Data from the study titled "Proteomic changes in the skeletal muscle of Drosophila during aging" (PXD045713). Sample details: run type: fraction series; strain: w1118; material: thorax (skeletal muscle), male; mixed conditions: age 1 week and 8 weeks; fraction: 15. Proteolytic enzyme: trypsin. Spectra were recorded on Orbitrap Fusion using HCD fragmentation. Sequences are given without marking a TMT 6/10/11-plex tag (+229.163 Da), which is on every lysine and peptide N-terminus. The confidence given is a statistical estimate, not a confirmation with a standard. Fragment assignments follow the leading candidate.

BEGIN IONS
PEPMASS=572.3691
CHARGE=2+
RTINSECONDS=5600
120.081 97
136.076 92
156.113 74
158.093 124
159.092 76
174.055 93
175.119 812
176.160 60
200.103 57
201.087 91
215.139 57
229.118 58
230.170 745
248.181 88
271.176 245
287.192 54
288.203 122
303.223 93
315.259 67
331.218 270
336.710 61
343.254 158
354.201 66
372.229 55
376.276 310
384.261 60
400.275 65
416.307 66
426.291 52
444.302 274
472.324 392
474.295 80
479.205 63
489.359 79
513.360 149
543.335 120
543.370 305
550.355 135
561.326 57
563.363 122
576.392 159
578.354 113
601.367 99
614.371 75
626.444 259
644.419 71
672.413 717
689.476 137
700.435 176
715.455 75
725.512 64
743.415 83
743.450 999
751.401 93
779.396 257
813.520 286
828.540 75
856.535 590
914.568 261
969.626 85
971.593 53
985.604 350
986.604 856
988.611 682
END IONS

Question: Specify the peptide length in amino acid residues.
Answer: Length: 8 residues.

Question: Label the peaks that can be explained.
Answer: 743.450 = b5, 175.119 = y1, 230.170 = tag ion, 672.413 = b4, 856.535 = b6, 472.324 = y4, 543.370 = b3, 813.520 = y7, 444.302 = b2, 331.218 = b1, 271.176 = y2-NH3, 700.435 = y6, 158.093 = y1-NH3, 563.363 = p-H2O²⁺, 288.203 = y2, 601.367 = y5, 303.223 = a1, 201.087 = internal-EA, 969.626 = b7, 828.540 = a6, 715.455 = a5, 644.419 = a4, 416.307 = a2, 384.261 = y3-NH3, 229.118 = internal-VE, 426.291 = b2-H2O

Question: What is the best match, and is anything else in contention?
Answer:
1. TIVEALLR, probability 99%

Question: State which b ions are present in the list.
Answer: b1, b2, b3, b4, b5, b6 and b7.

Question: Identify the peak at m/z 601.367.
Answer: The peak at m/z 601.367 is assigned to y5, which represents the last 5 residues (EALLR), charge 1+.